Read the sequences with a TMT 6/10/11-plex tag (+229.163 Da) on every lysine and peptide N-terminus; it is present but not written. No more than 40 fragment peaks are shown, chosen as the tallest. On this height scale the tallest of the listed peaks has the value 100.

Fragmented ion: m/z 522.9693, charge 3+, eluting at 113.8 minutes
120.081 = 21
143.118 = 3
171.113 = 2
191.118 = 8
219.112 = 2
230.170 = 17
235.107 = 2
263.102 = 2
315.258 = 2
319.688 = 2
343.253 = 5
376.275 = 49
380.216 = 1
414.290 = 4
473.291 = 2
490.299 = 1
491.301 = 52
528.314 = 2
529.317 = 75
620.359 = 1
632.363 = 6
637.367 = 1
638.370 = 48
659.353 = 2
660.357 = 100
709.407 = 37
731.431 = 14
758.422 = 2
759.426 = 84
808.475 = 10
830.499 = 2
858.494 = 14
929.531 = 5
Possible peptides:
1. LADMVVAFDK	0.99
Mods: only the fixed ones; Calculated monoisotopic mass: 1565.8893 Da; Backbone bonds with an ion: 9 of 9; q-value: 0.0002; Precursor neutral mass: 1565.886 Da
Peak labels:
mz,ion
120.081,imm(F)
143.118,internal VA-CO
171.113,internal VA
191.118,internal AF-CO
219.112,internal AF
230.170,cleaved tag
235.107,internal FD-CO
263.102,internal FD
315.258,a1
319.688,y3++
343.253,b1
376.275,y1
414.290,b2
473.291,y2-H2O
491.301,y2
529.317,b3
620.359,y3-H2O
632.363,a4
638.370,y3
660.357,b4
709.407,y4
731.431,a5
759.426,b5
808.475,y5
830.499,a6
858.494,b6
929.531,b7

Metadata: The sample analysed here came from Drosophila melanogaster. Sample conditions: run type: fraction series; strain: w1118; material: thorax (skeletal muscle), male; mixed conditions: age 1 week and 8 weeks; fraction: 2. Digested with trypsin. Precursors were fragmented using HCD; instrument: Orbitrap Fusion.